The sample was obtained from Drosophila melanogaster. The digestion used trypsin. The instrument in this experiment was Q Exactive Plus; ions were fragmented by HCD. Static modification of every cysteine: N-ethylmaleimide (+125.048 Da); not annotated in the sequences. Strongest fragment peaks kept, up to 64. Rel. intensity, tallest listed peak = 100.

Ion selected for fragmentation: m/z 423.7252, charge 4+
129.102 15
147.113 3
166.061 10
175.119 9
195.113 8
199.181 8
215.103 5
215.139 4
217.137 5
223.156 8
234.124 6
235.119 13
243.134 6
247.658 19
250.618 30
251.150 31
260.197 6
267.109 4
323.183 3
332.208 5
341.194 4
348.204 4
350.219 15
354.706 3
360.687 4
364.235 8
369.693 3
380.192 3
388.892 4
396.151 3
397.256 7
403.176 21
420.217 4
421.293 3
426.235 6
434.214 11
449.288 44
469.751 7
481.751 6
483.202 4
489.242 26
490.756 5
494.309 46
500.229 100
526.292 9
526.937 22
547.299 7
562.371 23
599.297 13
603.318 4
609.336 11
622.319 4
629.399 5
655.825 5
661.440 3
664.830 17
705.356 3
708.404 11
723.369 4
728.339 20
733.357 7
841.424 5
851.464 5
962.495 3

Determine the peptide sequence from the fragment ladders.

Given a precursor m/z of 423.7252 and a charge of 4+, the neutral mass equals 1690.872 Da.

y-ion ladder, read starting at the C-terminus, from H2O plus a proton (19.018):
y1 175.119: +156.101 = R
y2 403.176: +228.057 = C(+125.05)
y3 500.229: +97.053 = P
y4 599.297: +99.068 = V
y5 728.339: +129.042 = E
y6 841.424: +113.085 = L/I
From the final y ion to the full peptide (MH+): 850.45 = a gap, not read here

b ladder, read from the N-terminal end, beginning with a proton (1.007):
b? 364.235: +363.228 = a gap, not read here
b? 622.319: +258.084 = a mass that would fit E + E
b? 723.369: +101.050 = T
b? 851.464: +128.095 = K

Combined: <gap 363.228><gap 258.084>TKLEVPCR. These steps give only the mass of each gap. Leu and Ile weigh the same, so both are written L.

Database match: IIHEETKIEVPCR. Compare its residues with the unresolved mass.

The gap of 363.228 is IIH, calculated 363.227.
The gap of 258.084 is EE, calculated 258.085.
The peptide's calculated mass is 1690.871 Da.

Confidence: 99%
Assigned peaks: y3 = 500.229, y3²⁺ = 250.618, y11³⁺ = 489.242, y12³⁺ = 526.937, y2 = 403.176, y5 = 728.339, y10²⁺ = 664.830, y4 = 599.297, y1 = 175.119, a2 = 199.181, b3 = 364.235, b9²⁺ = 547.299, y11²⁺ = 733.357, internal IE = 243.134, b7²⁺ = 426.235, y6 = 841.424, y10-H2O²⁺ = 655.825, b7 = 851.464, b6 = 723.369, y3-NH3 = 483.202, b5 = 622.319, internal HE = 267.109, internal IE-CO = 215.139, internal HEE = 396.151, b6-H2O = 705.356, internal IHE = 380.192
Probable second peptide in the scan: HLVVIVDPHIK [z=3] - y1 = 147.113, b2 = 251.150, y2 = 260.197, b3 = 350.219, y3 = 397.256, b4 = 449.288, y4 = 494.309, b5 = 562.371, y5 = 609.336, b6 = 661.440, y6 = 708.404